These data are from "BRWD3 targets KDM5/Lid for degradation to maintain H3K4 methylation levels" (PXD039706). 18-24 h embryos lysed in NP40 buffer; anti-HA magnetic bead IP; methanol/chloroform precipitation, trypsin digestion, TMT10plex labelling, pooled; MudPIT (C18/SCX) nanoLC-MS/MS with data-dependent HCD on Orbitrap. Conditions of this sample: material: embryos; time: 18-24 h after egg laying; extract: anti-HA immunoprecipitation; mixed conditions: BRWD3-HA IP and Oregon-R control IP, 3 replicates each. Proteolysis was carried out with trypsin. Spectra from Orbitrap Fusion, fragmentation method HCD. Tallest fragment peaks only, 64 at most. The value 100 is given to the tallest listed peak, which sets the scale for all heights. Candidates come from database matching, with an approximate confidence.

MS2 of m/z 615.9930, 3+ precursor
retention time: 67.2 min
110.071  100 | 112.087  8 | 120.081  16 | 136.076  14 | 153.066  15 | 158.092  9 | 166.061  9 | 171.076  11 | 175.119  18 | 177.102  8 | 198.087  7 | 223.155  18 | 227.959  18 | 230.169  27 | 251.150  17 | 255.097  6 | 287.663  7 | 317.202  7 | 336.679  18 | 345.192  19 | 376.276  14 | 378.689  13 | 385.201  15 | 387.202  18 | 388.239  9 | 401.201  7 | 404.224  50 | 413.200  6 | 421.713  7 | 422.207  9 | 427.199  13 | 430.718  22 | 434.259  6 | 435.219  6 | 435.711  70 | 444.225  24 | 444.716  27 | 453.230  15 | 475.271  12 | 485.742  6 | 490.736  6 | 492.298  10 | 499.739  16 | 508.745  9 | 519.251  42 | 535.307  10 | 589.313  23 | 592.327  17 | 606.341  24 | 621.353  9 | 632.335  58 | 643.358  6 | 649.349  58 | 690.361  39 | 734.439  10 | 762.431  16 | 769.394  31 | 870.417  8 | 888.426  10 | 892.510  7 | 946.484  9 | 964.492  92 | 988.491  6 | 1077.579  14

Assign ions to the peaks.
m/z 175.119: y(1)
m/z 404.224: y(4)
m/z 519.251: y(5)
m/z 632.335: y(6)
m/z 769.394: y(7)
m/z 385.201: y(7)++
m/z 434.259: b(2)
m/z 535.307: b(3)
m/z 592.327: b(4)
m/z 649.349: b(5)
m/z 762.431: b(6)
m/z 964.492: b(8)
m/z 1077.579: b(9)
m/z 158.092: y(1)-NH3
m/z 387.202: y(4)-NH3
m/z 946.484: b(8)-H2O
m/z 621.353: a(5)
m/z 734.439: a(6)
m/z 223.155: int(LH-CO)
m/z 251.150: int(LH)
m/z 401.201: int(LDAT)
m/z 110.071: imm H
m/z 112.087: imm R-NH3
m/z 120.081: imm F
m/z 230.169: whole tag

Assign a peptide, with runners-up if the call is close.
- [TMT6plex]-GFTGGISDLHLDATGR (confidence 99%)